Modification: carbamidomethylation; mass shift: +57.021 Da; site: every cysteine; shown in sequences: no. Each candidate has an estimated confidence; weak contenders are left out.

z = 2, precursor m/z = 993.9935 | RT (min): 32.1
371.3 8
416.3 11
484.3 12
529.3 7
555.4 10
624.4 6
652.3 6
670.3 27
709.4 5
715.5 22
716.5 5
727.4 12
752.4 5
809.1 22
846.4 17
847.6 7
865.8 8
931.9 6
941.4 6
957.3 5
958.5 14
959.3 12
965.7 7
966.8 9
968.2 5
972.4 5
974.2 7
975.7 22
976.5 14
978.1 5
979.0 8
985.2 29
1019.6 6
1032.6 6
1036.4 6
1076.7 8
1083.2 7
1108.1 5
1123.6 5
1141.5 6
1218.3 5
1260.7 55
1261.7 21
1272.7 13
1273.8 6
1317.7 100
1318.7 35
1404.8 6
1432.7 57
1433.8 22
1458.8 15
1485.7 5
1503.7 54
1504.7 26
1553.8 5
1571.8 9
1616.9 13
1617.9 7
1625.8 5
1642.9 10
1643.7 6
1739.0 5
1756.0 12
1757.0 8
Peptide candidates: {"AGEIIADGPSTEMGELALGR": "99%"}
Chemical formula: C83H139N23O31S
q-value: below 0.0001
Protein: DNA-directed RNA polymerase subunit beta (rpoB, A0AAC9W5P9)
Organism: Eubacterium limosum
Precursor neutral mass: 1985.972 Da
Stretches of unproven order: A1-I4, P9-S10, G14-E15, G19-R20
Marked peaks: 416.3 [y4]; 529.3 [y5]; 715.5 [y7]; 846.4 [y8]; 975.7 [y9]; 1076.7 [y10]; 1260.7 [y12]; 1317.7 [y13]; 1432.7 [y14]; 1503.7 [y15]; 752.4 [y15(2+)]; 1616.9 [y16]; 809.1 [y16(2+)]; 371.3 [b4]; 484.3 [b5]; 555.4 [b6]; 670.3 [b7]; 727.4 [b8]; 1141.5 [b12]; 1272.7 [b13]; 1458.8 [b15]; 1571.8 [b16]; 1642.9 [b17]; 1756.0 [b18]; 1485.7 [y15-18]; 652.3 [b7-18]; 709.4 [b8-18]; 1123.6 [b12-18]; 1553.8 [b16-18]; 1625.8 [b17-17]; 958.5 [y19(2+) or y9-17]; 985.2 [precursor-18(2+)]; 716.5 [y7 isotope]; 976.5 [y9 isotope]; 1261.7 [y12 isotope]; 1273.8 [b13 isotope]; 1318.7 [y13 isotope]; 1433.8 [y14 isotope]; 1504.7 [y15 isotope]; 1617.9 [y16 isotope]; 1643.7 [b17 isotope]; 1757.0 [b18 isotope]

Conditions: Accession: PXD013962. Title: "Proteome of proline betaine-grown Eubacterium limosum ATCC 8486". Species sampled: Eubacterium limosum. Recorded for this sample: strain: ATCC 8486; material: cells; medium: defined medium with 50 mM proline betaine; treatment: growth substrate proline betaine. The sample was digested using trypsin. The instrument used was Orbitrap Fusion. Fragments were measured at unit resolution, so match them within 0.5 m/z.